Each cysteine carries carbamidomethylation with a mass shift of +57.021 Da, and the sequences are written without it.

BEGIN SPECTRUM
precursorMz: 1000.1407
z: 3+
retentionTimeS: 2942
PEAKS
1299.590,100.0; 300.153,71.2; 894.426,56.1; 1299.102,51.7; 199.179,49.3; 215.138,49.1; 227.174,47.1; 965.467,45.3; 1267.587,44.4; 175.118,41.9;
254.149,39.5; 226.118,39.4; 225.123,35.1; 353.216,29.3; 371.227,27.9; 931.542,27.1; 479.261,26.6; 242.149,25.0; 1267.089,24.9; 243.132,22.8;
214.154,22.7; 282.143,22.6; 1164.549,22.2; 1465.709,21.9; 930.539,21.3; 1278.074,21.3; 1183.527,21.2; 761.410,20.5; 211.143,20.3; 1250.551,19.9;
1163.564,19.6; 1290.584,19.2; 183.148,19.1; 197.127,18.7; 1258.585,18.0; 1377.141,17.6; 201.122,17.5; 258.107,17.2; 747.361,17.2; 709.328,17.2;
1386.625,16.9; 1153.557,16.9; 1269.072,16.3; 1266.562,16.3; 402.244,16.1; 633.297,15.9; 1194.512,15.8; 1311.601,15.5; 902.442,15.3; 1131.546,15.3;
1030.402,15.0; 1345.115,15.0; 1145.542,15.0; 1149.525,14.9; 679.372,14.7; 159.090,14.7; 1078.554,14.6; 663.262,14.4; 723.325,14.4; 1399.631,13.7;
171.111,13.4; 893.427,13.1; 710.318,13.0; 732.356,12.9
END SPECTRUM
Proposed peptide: LIAFYDDN[+0.9840]HISIDGDTEIAFTEDVGAR, probability 50%; alternatively LIAFYDDNHISIDGDTEIAFTEDVGAR as its M+1 isotope, probability 35%; alternatively none of these, probability 15%
The extra dalton could be deamidation or an isotope peak.
Observed mass: 2997.400 Da
Fragment ions (first sequence):
y(8) 894.426
b(23)++ 1299.102
a(2) 199.179
b(2) 227.174
y(9) 965.467
y(1) 175.118
b(11) 1290.584
b(25)++ 1377.141
y(7) 747.361
y(25)++ 1386.625
y(23)-NH3++ 1269.072
y(4) 402.244
y(10) 1078.554

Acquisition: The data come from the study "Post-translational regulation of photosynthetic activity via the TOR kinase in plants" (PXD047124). The material is from Nicotiana benthamiana. Sample details: material: leaf; treatment: biotin labelling; time: 30 min; extract: streptavidin enrichment of biotinylated proteins. Enzyme: trypsin. The measurements used Q Exactive as the mass spectrometer and HCD for fragmentation.